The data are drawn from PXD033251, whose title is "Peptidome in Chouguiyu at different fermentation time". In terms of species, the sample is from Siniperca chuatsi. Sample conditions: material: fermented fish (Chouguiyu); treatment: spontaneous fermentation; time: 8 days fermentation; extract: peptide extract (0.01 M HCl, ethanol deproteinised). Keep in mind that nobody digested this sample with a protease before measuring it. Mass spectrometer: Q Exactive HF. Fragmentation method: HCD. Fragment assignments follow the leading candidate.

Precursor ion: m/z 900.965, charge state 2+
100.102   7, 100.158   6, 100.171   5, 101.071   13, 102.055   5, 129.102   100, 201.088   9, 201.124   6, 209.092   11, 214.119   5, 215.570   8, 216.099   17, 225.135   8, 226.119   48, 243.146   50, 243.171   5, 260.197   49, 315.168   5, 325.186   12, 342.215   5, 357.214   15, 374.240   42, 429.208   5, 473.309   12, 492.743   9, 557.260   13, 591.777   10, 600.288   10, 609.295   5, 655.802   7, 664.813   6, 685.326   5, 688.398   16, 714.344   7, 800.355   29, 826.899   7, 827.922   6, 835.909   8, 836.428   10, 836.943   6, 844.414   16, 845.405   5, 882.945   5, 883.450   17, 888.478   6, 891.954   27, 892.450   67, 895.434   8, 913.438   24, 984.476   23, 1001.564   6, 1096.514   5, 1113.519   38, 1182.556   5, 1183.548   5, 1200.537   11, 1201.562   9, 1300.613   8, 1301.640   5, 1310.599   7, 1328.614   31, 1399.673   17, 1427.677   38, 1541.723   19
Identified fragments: precursor-NH3++ 892.450, internal NK 243.146, y2 260.197, y3 374.240, b13 1427.677, b10 1113.519, b12 1328.614, b7 800.355, precursor-H2O++ 891.954, b8 913.438, b9 984.476, b14 1541.723, internal SQ 216.099, y6 688.398, y3-NH3 357.214, Imm-Q 101.071, b10++ 557.260, y4 473.309, b11 1200.537, b11-H2O++ 591.777, b9++ 492.743, b2 201.088, b8-H2O 895.434, a12 1300.613, b15-NH3++ 826.899, b12-H2O 1310.599, b12-H2O++ 655.802, b13++ 714.344, y9 1001.564, y15-NH3++ 827.922, y8 888.478, b12++ 664.813, internal VN 214.119, a1 102.055, internal VNK 342.215, internal SQV 315.168, b6 685.326, internal SQVN 429.208, y2-NH3 243.171
Leading candidate: EAQERADIAESQVNKL
Est. probability: 90%
PTMs: none | Explained intensity: 66% | Bond coverage: 10 of 15 | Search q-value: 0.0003 | Order not fixed by the main ion series: E1-A2, Q3-A6, K15-L16